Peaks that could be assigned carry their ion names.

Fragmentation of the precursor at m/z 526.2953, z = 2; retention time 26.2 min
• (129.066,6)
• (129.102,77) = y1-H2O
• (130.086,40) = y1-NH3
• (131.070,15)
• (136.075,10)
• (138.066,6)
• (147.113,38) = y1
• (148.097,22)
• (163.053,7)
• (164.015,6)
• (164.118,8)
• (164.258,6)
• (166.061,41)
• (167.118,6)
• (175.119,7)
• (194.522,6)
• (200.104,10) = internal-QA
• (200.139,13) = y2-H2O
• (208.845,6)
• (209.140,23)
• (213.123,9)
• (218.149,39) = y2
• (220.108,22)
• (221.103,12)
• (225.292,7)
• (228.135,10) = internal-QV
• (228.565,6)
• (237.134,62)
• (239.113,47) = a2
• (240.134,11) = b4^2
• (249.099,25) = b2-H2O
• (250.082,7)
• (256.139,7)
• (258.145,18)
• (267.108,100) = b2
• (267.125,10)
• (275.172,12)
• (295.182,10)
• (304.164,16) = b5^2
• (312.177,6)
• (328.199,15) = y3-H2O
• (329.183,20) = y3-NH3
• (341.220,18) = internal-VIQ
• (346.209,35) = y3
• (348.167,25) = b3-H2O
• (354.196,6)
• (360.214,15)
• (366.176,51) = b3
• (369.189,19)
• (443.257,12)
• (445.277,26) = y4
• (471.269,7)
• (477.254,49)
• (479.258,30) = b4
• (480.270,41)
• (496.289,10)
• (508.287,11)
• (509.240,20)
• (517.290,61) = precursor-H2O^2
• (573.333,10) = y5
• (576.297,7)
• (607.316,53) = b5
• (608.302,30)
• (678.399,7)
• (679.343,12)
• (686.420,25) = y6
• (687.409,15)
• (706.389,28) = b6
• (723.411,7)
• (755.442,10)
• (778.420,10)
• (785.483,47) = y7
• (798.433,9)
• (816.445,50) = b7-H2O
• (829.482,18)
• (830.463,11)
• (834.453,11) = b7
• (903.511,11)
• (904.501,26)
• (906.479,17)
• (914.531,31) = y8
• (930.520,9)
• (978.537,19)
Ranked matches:
- HEVIQVQAK | 99%
Monoisotopic mass: 1050.5822 Da; Share of listed intensity explained: 55%; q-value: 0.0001; Order not shown by the fragments: none

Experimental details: Taxon: Marchantia polymorpha. Proteins were subjected to digestion with trypsin. Fragmentation by HCD; spectra measured on Orbitrap Exploris 480.